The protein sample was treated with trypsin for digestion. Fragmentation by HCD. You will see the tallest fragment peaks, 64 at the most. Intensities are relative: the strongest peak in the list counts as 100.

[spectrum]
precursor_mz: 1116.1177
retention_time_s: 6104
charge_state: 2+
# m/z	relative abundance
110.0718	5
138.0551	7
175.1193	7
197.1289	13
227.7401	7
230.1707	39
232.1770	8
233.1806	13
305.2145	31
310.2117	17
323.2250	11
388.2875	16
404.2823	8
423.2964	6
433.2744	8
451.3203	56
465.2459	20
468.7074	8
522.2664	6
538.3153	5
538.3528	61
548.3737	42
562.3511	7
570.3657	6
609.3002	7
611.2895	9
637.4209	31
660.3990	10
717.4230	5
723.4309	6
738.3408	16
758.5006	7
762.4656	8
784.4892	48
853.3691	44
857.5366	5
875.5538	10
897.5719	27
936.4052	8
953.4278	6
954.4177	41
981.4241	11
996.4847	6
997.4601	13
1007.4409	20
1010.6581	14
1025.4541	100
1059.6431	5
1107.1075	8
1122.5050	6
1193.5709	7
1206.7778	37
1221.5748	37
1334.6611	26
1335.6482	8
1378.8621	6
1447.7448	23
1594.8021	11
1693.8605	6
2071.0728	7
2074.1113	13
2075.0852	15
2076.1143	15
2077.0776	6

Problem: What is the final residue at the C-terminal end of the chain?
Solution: Lysine, written K.

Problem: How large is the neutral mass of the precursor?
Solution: The calculation (m/z − 1.00728) × 2 returns 2230.221 Da.

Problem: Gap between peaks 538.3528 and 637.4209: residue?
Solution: Between the peaks lies a gap of 99.0681, matching valine (V), for which the residue mass is 99.0684.

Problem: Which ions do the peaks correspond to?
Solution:
* 1025.4541 = b7+
* 538.3528 = y2+
* 451.3203 = y1+
* 784.4892 = y4+
* 853.3691 = b5+
* 954.4177 = b6+
* 1221.5748 = b9+
* 1206.7778 = y8+
* 637.4209 = y3+
* 305.2145 = intact tag
* 897.5719 = y5+
* 1334.6611 = b10+
* 1447.7448 = b11+
* 1007.4409 = b7-H2O+
* 465.2459 = b1+
* 310.2117 = int. PVI
* 738.3408 = b4+
* 1010.6581 = y6+
* 997.4601 = a7+
* 197.1289 = int. PV
* 1594.8021 = b12+
* 1107.1075 = p-H2O++
* 936.4052 = b6-H2O+
* 609.3002 = b3+
* 570.3657 = int. PVIIF
* 1378.8621 = y10+
* 423.2964 = int. PVII
* 1122.5050 = b8+
* 522.2664 = b2+

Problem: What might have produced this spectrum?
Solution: [TMTpro]-C[Carbamidomethyl]GSEDTAPVIIFVSK[TMTpro]
Confidence: 99%
Other possibilities: -

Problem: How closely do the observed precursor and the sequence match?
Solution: Taking 1116.1155 as the calculated m/z, the error equals +2.0 ppm.

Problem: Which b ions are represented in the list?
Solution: b1, b2, b3, b4, b5, b6, b7, b8, b9, b10, b11 and b12.

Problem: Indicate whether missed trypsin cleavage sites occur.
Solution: Zero.

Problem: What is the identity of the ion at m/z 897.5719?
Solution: The ion y5+ accounts for m/z 897.5719: the last 5 residues (IFVSK), charge 1+.